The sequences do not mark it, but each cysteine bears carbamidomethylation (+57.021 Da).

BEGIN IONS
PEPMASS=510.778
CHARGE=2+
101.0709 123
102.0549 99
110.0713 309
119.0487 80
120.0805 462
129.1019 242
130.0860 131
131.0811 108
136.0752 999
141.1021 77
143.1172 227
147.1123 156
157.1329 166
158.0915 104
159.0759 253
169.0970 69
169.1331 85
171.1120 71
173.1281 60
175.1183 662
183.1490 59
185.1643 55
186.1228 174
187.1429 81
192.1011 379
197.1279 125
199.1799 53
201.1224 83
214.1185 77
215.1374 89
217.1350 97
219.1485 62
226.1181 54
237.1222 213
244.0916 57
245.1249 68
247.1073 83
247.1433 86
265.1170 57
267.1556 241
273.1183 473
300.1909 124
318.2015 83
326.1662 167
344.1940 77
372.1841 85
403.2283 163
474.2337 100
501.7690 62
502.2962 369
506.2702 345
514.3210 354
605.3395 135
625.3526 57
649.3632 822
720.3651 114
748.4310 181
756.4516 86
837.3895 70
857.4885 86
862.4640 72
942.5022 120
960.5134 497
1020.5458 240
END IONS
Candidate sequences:
1. TGNVFVLDR (0.99)
Mods: none; Formula: C45H73N13O14; Theoretical neutral mass: 1019.5400 Da; Bonds covered: 6 of 8; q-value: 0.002; Precursor neutral mass: 1019.541 Da; Residues the ladder does not order: T1-G2, L7-D8
Interpreted peaks:
y5: 649.3632
y1: 175.1183
b3: 273.1183
immonium F: 120.0805
y4: 502.2962
b2: 159.0759
p: 1020.5458
y6: 748.4310
y3: 403.2283
a2: 131.0811
y1-NH3: 158.0915
b4: 372.1841
a4: 344.1940
a3: 245.1249
p-H2O++: 501.7690

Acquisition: Proteins were cut into peptides with trypsin. Tandem mass spectra were obtained on Q Exactive. Charge deconvolution was applied to those fragments whose charge was readable.